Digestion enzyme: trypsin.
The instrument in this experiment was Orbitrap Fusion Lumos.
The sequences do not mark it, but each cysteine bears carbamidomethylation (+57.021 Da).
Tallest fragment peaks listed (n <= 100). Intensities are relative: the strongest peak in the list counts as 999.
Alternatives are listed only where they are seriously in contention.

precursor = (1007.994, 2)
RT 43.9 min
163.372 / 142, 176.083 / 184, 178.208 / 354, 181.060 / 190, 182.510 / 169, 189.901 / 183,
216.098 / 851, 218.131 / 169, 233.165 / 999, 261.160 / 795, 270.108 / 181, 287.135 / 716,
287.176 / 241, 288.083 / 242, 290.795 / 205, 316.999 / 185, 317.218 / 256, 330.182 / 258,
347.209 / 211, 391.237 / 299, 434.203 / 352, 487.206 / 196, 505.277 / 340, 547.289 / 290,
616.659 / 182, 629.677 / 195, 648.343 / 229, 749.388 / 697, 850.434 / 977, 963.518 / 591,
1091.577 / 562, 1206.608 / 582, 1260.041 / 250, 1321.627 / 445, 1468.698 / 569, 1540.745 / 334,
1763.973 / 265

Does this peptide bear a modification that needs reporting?
Reportable modification: yes; methylation on E14.

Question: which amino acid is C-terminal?
Residue: lysine (K).

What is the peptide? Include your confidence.
1. LFSQAFDDGAITTE[Methyl]NMLK 90%

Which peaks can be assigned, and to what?
216.098 internal SQ
233.165 a2
261.160 b2
287.135 internal SQA
288.083 internal DDG
330.182 b3-H2O
391.237 y3
434.203 internal FSQA
505.277 y4
547.289 b5
648.343 y5
749.388 y6
850.434 y7
963.518 y8
1091.577 y10
1206.608 y11
1321.627 y12
1468.698 y13

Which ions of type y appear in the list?
y3, y4, y5, y6, y7, y8, y10, y11, y12 and y13.

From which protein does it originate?
Cytochrome-c peroxidase (Fjoh_5007, A5F9V9), residues 161 to 178.

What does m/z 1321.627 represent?
Ion y12 is the peak at m/z 1321.627: the last 12 residues (DDGAITTENMLK), charge 1+.